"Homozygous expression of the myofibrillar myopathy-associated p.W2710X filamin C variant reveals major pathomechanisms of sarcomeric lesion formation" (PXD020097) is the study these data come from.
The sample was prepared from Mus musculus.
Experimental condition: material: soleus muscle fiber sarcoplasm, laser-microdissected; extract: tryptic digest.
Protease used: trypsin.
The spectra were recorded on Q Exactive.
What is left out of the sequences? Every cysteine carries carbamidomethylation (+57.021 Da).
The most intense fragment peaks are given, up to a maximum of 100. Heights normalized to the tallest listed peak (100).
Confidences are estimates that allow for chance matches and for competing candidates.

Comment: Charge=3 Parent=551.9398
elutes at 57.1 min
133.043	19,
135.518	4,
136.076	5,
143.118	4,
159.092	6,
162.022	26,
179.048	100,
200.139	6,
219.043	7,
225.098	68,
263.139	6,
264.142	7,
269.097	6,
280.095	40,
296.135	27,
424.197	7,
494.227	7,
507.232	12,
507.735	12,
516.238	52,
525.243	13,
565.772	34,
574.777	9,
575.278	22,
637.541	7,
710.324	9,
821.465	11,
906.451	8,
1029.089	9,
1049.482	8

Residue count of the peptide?
A total of 14 residues.

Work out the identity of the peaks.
{"179.048": "y1", "280.095": "y2", "225.098": "b2", "296.135": "b3", "710.324": "b6", "424.197": "b7(2+)", "1049.482": "b9", "525.243": "b9(2+)", "574.777": "b10(2+)", "516.238": "b9-18(2+)", "565.772": "b10-18(2+)", "133.043": "imm. C(cam)", "159.092": "imm. W"}

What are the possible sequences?
SHAVWEHTTVLLTC - 0.99

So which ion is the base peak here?
m/z 179.048 represents y1, namely the last residue (C), charge 1+.

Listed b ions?
b2, b3, b6, b7, b9 and b10.